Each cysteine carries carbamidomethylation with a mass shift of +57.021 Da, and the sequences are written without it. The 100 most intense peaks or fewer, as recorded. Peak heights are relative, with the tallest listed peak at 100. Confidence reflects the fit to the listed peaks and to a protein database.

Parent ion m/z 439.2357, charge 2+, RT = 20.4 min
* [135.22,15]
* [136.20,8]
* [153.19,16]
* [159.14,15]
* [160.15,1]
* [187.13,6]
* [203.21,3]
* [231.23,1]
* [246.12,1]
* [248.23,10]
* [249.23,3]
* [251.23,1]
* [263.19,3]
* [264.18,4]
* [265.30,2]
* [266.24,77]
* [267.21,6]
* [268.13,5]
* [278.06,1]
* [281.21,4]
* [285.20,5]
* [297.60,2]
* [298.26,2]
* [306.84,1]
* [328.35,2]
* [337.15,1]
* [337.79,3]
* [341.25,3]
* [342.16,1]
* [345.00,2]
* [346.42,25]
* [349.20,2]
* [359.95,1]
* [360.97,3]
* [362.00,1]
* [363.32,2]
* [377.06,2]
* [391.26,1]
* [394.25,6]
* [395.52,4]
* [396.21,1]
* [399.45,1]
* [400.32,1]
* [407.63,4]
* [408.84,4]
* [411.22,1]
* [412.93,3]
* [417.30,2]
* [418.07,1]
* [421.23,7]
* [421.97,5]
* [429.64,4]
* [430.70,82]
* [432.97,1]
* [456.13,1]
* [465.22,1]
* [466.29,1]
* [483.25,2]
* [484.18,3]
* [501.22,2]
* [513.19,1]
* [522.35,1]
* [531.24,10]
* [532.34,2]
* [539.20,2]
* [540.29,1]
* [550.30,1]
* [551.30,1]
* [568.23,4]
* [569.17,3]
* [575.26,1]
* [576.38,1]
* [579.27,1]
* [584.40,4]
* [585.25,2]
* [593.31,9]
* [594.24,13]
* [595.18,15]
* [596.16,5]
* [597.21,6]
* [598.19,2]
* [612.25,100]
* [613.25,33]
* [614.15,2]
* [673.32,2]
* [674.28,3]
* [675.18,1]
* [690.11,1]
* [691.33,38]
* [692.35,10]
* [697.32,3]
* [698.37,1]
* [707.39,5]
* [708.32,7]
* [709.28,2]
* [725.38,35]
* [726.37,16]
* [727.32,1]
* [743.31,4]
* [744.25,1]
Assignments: 135.22 = y1-H2O | 153.19 = y1 | 159.14 = a2 | 187.13 = b2 | 263.19 = y2-H2O | 264.18 = y2-NH3 | 266.24 = y4++ | 281.21 = y2 | 346.42 = y5++ | 394.25 = y3 | 430.70 = p-H2O++ | 484.18 = b4 | 531.24 = y4 | 532.34 = y4 iso1 | 597.21 = b5 | 598.19 = b5 iso1 | 674.28 = y5-NH3 | 675.18 = y5-NH3 iso1 | 691.33 = y5 | 692.35 = y5 iso1 | 707.39 = b6-H2O | 708.32 = b6-NH3 | 709.28 = b6-NH3 iso1 | 725.38 = b6 | 726.37 = b6 iso1
Call: SVCHLQK[+6.0201] (prob. 0.99)
Modifications: a heavy SILAC label on K7; Chemical formula: C30[13C]6H62N12O11S; Calculated mass: 876.4583 Da; Precursor mass error: -1.7 ppm; Backbone bonds with an ion: 5 of 6; Source protein: Annexin A2 (Anxa2, P07356); Residues: 221-227; Species: Mus musculus; Measured neutral mass: 876.457 Da

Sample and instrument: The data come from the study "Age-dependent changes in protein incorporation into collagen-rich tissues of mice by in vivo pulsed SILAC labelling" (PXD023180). Species sampled: Mus musculus. Sample details: treatment: pulsed SILAC heavy lysine diet. Proteolysis: trypsin. Fragmentation type: CID. Fragment masses are of low resolution, good to about 0.5 m/z.